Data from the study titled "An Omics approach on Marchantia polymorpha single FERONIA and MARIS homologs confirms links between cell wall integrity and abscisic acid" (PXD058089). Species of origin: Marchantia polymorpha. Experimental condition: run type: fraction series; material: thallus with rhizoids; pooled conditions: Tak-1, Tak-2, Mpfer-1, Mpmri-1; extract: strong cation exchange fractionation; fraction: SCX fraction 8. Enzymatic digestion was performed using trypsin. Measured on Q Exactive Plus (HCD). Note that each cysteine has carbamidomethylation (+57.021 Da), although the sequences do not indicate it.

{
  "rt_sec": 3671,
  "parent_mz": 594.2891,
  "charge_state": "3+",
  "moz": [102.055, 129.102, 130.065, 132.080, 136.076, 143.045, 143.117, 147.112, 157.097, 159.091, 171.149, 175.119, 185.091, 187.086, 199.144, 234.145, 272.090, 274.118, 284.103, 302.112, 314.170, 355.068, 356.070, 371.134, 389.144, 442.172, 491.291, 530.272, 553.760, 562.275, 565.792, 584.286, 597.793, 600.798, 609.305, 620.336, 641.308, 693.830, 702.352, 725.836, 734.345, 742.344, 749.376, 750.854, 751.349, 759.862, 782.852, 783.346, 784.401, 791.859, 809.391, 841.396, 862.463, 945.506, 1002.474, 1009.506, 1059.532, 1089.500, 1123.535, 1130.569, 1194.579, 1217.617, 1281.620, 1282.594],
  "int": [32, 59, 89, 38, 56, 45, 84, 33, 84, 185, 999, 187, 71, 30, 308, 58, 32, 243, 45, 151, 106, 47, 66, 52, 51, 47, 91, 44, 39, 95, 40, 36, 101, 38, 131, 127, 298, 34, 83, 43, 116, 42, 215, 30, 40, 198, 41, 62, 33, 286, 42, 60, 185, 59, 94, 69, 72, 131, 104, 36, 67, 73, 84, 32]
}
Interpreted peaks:
175.119 y1
491.291 y4
620.336 y5
749.376 y6
862.463 y7
1009.506 y8
1123.535 y9
562.275 y9++
1194.579 y10
597.793 y10++
1281.620 y11
641.308 y11++
734.345 y12++
791.859 y13++
841.396 y14++
199.144 b2
314.170 b3
530.272 y9-CH4SO++
553.760 y9-NH3++
565.792 y10-CH4SO++
1217.617 y11-CH4SO
609.305 y11-CH4SO++
702.352 y12-CH4SO++
725.836 y12-NH3++
759.862 y13-CH4SO++
782.852 y13-H2O++
783.346 y13-NH3++
809.391 y14-CH4SO++
171.149 a2
274.118 internal WS
302.112 internal DW
371.134 internal DWS-H2O
389.144 internal DWS
102.055 immonium E
159.091 immonium W
Possible sequences:
- VVDWSANM[+15.9949]LEESTKR (confidence 0.99)
Molecular formula: C75H121N21O27S
Theoretical neutral mass: 1779.8461 Da
Precursor mass error: -0.4 ppm
Intensity explained: 76%
Cleavages seen: 12 of 14
Precursor neutral mass: 1779.845 Da
Order not shown by the fragments: S12-K14